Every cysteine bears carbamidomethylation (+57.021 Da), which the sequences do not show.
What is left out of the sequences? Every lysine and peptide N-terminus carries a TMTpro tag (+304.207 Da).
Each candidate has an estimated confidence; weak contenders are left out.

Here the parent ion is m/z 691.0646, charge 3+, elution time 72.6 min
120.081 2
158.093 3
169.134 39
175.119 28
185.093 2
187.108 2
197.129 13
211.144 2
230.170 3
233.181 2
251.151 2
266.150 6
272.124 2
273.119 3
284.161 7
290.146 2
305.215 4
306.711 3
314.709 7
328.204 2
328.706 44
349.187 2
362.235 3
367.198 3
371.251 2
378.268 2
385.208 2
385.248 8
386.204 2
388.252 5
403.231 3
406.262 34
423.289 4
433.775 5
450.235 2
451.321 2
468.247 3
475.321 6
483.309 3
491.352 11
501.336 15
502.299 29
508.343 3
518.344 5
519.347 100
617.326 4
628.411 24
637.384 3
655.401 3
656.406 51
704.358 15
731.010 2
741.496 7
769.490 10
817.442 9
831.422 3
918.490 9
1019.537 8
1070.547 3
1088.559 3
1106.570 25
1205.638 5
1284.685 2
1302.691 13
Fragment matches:
* 175.119 = y1
* 290.146 = y2
* 403.231 = y3
* 502.299 = y4
* 617.326 = y5
* 704.358 = y6
* 817.442 = y7
* 918.490 = y8
* 1019.537 = y9
* 1106.570 = y10
* 1205.638 = y11
* 1302.691 = y12
* 406.262 = b1
* 519.347 = b2
* 656.406 = b3
* 328.706 = b3(2+)
* 769.490 = b4
* 385.248 = b4(2+)
* 433.775 = b5(2+)
* 483.309 = b6(2+)
* 158.093 = y1-NH3
* 273.119 = y2-NH3
* 386.204 = y3-NH3
* 1088.559 = y10-H2O
* 1284.685 = y12-H2O
* 501.336 = b2-H2O
* 378.268 = a1
* 491.352 = a2
* 628.411 = a3
* 741.496 = a4
* 169.134 = PV-CO internal
* 187.108 = VS internal
* 197.129 = PV internal
* 211.144 = LP internal
* 251.151 = LH internal
* 266.150 = PVS-H2O internal
* 284.161 = PVS internal
* 385.208 = PVST internal
* 305.215 = cleaved tag
Peptide call: TLHLPVSTTLSDVLDR
Assignment confidence: 0.99
Lower-ranked matches: none close
Modified residues: only the fixed ones
Elemental formula: C85[13C]7H156N22[15N]2O29
Calculated monoisotopic mass: 2070.1646 Da
Protein match: Dual E2 ubiquitin-conjugating enzyme/E3 ubiquitin-protein ligase BIRC6 (Birc6, A0A0G2JZ53)
Residues: 3947-3962
Taxon: Rattus norvegicus
Neutral mass: 2070.172 Da
Stretches of unproven order: none

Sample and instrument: Sample organism: Rattus norvegicus. Conditions of this sample: material: whole brain. The digesting enzyme was trypsin. Run on Orbitrap Fusion, fragmented with HCD.